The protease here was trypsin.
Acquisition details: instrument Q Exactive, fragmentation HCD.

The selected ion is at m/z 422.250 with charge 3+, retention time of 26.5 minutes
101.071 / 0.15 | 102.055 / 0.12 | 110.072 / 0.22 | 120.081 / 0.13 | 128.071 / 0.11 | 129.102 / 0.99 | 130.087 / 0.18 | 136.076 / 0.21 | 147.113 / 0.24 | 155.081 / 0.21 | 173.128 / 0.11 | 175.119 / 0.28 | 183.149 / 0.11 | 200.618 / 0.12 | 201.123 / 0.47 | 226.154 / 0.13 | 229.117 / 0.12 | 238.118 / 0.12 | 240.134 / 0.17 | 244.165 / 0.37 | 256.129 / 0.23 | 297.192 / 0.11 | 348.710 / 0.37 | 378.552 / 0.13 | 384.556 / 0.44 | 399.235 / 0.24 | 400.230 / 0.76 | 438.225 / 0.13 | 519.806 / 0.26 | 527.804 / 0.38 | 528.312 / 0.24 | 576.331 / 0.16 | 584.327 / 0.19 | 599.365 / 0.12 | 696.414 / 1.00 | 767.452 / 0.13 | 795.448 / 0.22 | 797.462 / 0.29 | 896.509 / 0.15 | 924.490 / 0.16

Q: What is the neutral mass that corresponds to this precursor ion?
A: With 1.00728 as the proton mass, (m/z − 1.00728) × 3 = 1263.728 Da.

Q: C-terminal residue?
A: R, arginine.

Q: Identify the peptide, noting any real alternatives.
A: LPGTVTPAKPQR
How sure: 0.99

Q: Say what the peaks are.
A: 175.119: y1, 400.230: y3, 200.618: y3^2, 599.365: y5, 696.414: y6, 348.710: y6^2, 797.462: y7, 399.235: y7^2, 527.804: y10^2, 576.331: y11^2, 384.556: y11^3, 183.149: a2, 238.118: PGT-18 internal, 256.129: PGT internal, 297.192: PAK internal, 101.071: Q immonium